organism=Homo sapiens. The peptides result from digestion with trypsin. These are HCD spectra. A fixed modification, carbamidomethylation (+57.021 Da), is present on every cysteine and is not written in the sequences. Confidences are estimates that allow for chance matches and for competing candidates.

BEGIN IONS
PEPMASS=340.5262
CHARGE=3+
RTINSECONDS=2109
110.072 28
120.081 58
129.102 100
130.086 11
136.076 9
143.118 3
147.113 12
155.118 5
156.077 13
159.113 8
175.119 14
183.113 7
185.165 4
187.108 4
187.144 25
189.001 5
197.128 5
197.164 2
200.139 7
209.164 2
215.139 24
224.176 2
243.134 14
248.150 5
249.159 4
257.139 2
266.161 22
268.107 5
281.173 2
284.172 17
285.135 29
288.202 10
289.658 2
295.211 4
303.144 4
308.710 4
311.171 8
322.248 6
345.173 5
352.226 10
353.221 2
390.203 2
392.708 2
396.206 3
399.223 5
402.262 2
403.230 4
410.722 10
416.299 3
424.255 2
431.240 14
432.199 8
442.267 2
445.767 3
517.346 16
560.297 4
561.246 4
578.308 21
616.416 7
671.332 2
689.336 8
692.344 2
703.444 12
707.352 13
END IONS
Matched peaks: 147.113: y1 +K, 284.172: y2 +H, 431.240: y3 +F, 578.308: y4 +F, 289.658: y4^2, 707.352: y5 +E, 410.722: y6^2 +L, 200.139: b2 +AK, 442.267: b4 +LE, 129.102: y1-H2O, 130.086: y1-NH3, 266.161: y2-H2O, 560.297: y4-H2O, 689.336: y5-H2O, 345.173: y5-H2O^2, 183.113: b2-NH3, 295.211: b3-H2O, 424.255: b4-H2O, 390.203: LEF internal, 561.246: EFFH internal, 110.072: immonium H, 120.081: immonium F
Peptide call: AKLEFFHK (confident)
Formula: C50H74N12O11
Theoretical neutral mass: 1018.5600 Da
Precursor error: -3.2 ppm
Share of listed intensity explained: 54%
From protein: Inhibitor of nuclear factor kappa-B kinase subunit alpha (CHUK, O15111)
Taxon: Homo sapiens
Residues the ladder does not order: A1-K2